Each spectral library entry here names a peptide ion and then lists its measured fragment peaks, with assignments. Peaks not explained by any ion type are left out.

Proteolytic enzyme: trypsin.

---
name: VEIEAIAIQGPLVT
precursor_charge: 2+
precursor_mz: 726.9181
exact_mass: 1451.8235
mz: [219.13,229.12,268.17,342.20,367.24,443.21,471.25,542.28,655.38,839.49,1024.56]
y: [0.25,1.00,0.33,0.24,0.42,0.33,0.24,0.98,0.72,0.36,0.73]
ion: ["y(2)","b(2)","internal GPL","b(3)","internal GPLV","internal EIEA","b(4)","b(5)","b(6)","b(8)","b(10)"]
Conf.: 99%

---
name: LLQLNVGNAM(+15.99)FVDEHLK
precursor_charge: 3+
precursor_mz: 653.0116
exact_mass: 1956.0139
mz: [101.07,110.07,120.08,129.10,147.11,199.18,227.17,641.33,740.39,887.46,1034.50,1276.60]
y: [0.40,0.32,0.52,0.76,0.22,1.00,0.40,0.55,0.51,0.67,0.40,0.58]
ion: ["Imm-Q","Imm-H","Imm-F","y(1)-18","y(1)","a(2)","b(2)","y(5)","y(6)","y(7)","y(8)","y(11)"]
Conf.: 99%

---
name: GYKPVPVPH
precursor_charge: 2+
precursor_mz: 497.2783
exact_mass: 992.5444
mz: [110.07,136.08,156.08,193.10,235.12,253.13,294.18,449.25,545.31,645.37,741.43]
y: [0.38,0.40,0.34,0.17,0.33,1.00,0.12,0.30,0.14,0.20,0.09]
ion: ["Imm-H","Imm-Y","y(1)","a(2)","y(2)-18","y(2)","internal PVP","y(4)","b(5)","y(6)","b(7)"]
Conf.: 98%